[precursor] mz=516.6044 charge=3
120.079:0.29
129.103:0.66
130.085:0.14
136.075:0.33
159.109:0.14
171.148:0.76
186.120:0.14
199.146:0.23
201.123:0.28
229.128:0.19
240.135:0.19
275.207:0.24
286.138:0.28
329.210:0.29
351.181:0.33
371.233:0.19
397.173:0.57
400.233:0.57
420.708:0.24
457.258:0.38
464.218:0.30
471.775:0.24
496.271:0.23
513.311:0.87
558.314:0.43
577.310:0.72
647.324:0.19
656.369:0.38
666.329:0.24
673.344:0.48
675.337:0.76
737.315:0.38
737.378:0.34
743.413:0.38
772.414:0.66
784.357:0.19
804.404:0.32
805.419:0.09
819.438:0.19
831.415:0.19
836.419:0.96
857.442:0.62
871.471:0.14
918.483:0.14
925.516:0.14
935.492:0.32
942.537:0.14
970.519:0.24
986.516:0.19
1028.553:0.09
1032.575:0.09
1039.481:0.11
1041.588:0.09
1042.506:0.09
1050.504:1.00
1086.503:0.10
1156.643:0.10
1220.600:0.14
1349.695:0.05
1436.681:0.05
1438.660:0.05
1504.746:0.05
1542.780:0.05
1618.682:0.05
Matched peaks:
ion	m/z
y2 +KK	275.21
y7	836.42
y8 +V	935.49
y9 +D	1050.50
y11 +GI	1220.60
y12++ +E	675.34
b2 +VV	199.15
y1-H2O	129.10
y1-NH3	130.09
y9-CH4SO	986.52
y12-H2O++	666.33
a2	171.15
internal VEG	286.14
Ranking:
1. VVEGIDVVDAM(ox)EKK - 90%
Mods: oxidation on M11 | Bonds covered: 6 of 13 | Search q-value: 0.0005 | Order taken from the database: G4-I5, V8-E12

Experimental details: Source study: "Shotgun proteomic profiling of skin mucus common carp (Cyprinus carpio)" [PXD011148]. Source organism: Cyprinus carpio. Digestion enzyme: trypsin. Instrument = TripleTOF 5600.